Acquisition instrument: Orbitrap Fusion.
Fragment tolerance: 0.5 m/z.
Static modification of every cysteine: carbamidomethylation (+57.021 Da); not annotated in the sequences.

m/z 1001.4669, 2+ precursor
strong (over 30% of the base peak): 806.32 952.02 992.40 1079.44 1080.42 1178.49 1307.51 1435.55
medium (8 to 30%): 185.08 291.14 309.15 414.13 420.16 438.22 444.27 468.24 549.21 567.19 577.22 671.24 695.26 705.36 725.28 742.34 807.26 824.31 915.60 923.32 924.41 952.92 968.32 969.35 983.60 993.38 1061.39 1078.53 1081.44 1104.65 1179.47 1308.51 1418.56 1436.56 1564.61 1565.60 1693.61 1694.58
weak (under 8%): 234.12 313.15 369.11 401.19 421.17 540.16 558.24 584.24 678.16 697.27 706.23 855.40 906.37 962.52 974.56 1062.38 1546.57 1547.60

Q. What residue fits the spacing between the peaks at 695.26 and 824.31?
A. The peaks are 129.05 apart, matching glutamate (E) with residue mass 129.04.

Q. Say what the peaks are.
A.
m/z 185.08: y1 +R(+10)
m/z 313.15: y2 +Q
m/z 414.13: y3 +T
m/z 577.22: y4 +Y
m/z 705.36: y5 +Q
m/z 806.32: y6 +T
m/z 1079.44: y8 +SW
m/z 540.16: y8^2
m/z 1178.49: y9 +V
m/z 1307.51: y10 +E
m/z 1435.55: y11 +Q
m/z 1564.61: y12 +E
m/z 1693.61: y13 +E
m/z 915.60: y14^2 +K(+8)
m/z 309.15: b3 +GDK(+8)
m/z 438.22: b4 +E
m/z 567.19: b5 +E
m/z 695.26: b6 +Q
m/z 824.31: b7 +E
m/z 923.32: b8 +V
m/z 1061.39: y8-18
m/z 1418.56: y11-17
m/z 1546.57: y12-18
m/z 1547.60: y12-17
m/z 291.14: b3-18
m/z 420.16: b4-18
m/z 549.21: b5-18
m/z 678.16: b6-17
m/z 706.23: y5 13C
m/z 924.41: b8 13C
m/z 1080.42: y8 13C
m/z 1179.47: y9 13C
m/z 1308.51: y10 13C
m/z 1436.56: y11 13C
m/z 1565.60: y12 13C
m/z 1694.58: y13 13C

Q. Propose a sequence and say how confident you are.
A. GDK(+8)EEQEVSWTQYTQR(+10) (0.99)

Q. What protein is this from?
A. Rho GTPase-activating protein 4 (ARHGAP4, P98171), residues 471 to 486.

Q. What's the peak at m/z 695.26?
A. m/z 695.26 is labelled b6, which refers to the first 6 residues (GDKEEQ), charge 1+.